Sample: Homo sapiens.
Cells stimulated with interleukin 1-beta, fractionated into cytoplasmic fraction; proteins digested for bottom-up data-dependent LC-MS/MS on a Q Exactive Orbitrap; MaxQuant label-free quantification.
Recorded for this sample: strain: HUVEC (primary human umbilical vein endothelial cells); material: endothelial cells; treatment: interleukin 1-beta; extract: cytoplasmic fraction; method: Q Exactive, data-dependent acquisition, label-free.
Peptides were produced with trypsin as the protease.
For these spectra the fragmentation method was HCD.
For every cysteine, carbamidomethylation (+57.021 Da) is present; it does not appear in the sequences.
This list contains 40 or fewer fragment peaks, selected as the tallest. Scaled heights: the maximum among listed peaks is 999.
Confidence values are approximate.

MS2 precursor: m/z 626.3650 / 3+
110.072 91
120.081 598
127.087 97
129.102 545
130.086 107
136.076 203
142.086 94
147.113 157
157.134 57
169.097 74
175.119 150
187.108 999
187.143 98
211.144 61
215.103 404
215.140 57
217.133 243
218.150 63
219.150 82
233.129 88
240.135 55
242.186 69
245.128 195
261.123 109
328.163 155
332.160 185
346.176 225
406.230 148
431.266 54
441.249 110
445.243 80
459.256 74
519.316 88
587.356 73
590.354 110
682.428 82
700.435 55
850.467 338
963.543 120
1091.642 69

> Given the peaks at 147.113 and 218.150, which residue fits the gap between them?
The separation is 71.037, consistent with alanine (A) at residue mass 71.037.

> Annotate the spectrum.
147.11 (y1 +K) | 218.15 (y2 +A) | 406.23 (y4 +ST) | 519.32 (y5 +I) | 590.35 (y6 +A) | 850.47 (y8 +PY) | 963.54 (y9 +L) | 1091.64 (y10 +K) | 215.10 (b2 +DV) | 129.10 (y1-H2O) | 130.09 (y1-NH3) | 187.11 (a2) | 187.14 (TL-CO internal) | 211.14 (LP internal) | 215.14 (TL internal) | 217.13 (PF-CO internal) | 233.13 (PY-CO internal) | 242.19 (LK internal) | 245.13 (PF internal) | 261.12 (PY internal) | 328.16 (PFT-H2O internal) | 332.16 (PYA internal) | 346.18 (PFT internal) | 445.24 (LPYA internal) | 587.36 (PFTLK internal) | 700.44 (PFTLKL internal) | 120.08 (imm F) | 136.08 (imm Y)

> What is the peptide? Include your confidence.
DVLPFTLKLPYAISTAK
Estimated probability: 99%
Close rivals: none in contention

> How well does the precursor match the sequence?
Error +1.2 ppm vs. calculated m/z 626.3643.

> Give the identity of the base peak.
What appears at m/z 187.108 is a2, namely the first 2 residues (DV), charge 1+, minus CO.